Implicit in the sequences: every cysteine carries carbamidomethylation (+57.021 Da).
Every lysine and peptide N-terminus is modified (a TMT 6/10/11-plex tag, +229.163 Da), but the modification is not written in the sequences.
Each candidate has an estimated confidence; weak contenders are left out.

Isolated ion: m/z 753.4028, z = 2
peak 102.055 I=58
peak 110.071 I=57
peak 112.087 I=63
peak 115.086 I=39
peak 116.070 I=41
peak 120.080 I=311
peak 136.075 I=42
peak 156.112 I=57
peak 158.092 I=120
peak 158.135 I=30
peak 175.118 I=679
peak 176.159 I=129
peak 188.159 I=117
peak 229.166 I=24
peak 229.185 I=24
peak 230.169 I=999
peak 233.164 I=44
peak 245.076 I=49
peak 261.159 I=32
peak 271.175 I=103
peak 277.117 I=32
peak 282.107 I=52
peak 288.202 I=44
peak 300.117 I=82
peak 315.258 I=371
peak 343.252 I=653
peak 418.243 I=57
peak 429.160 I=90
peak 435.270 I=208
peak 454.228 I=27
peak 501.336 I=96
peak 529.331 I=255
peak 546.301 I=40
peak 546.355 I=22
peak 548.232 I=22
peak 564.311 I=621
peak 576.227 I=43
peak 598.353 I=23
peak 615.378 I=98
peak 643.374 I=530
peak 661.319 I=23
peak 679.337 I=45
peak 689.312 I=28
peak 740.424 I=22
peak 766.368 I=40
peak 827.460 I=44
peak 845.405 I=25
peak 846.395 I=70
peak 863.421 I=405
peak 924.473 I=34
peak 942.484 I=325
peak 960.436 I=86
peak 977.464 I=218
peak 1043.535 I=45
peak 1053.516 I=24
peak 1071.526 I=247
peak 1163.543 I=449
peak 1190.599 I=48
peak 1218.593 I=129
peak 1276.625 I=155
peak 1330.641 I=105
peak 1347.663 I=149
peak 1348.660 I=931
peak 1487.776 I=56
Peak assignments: 175.118 (y1+ +R) | 288.202 (y2+ +L) | 435.270 (y3+ +F) | 564.311 (y4+ +E) | 679.337 (y5+ +D) | 766.368 (y6+ +S) | 863.421 (y7+ +P) | 977.464 (y8+ +N) | 1163.543 (y9+ +W) | 343.252 (b1+ +L) | 529.331 (b2+ +W) | 643.374 (b3+ +N) | 740.424 (b4+ +P) | 827.460 (b5+ +S) | 942.484 (b6+ +D) | 1071.526 (b7+ +E) | 1218.593 (b8+ +F) | 158.092 (y1-NH3+) | 271.175 (y2-NH3+) | 418.243 (y3-NH3+) | 546.301 (y4-H2O+) | 845.405 (y7-H2O+) | 846.395 (y7-NH3+) | 960.436 (y8-NH3+) | 924.473 (b6-H2O+) | 1053.516 (b7-H2O+) | 315.258 (a1+) | 501.336 (a2+) | 615.378 (a3+) | 1043.535 (a7+) | 1190.599 (a8+) | 233.164 (internal FL-CO) | 245.076 (internal DE) | 261.159 (internal FL) | 277.117 (internal EF) | 282.107 (internal PSD-H2O) | 300.117 (internal PSD) | 429.160 (internal PSDE) | 576.227 (internal PSDEF) | 689.312 (internal PSDEFL) | 102.055 (E immonium) | 112.087 (R-NH3 immonium) | 120.080 (F immonium) | 230.169 (tag ion)
Call: LWNPSDEFLR
Confidence in the match: very strong, 99%
Modified residues: only the fixed ones | Calculated mass: 1504.7877 Da | Mass error: +2.2 ppm | Matched intensity: 79% | Source protein: WD40 repeat-like protein (NEMVEDRAFT_v1g94209, A7RUR9) | Protein's organism: Nematostella vectensis | Measured neutral mass: 1504.791 Da

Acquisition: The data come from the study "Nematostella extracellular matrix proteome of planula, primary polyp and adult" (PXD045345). Organism(s): Nematostella vectensis. Sample conditions: material: decellularized mesoglea (extracellular matrix). Protein cleavage by trypsin. Data were collected on Q Exactive.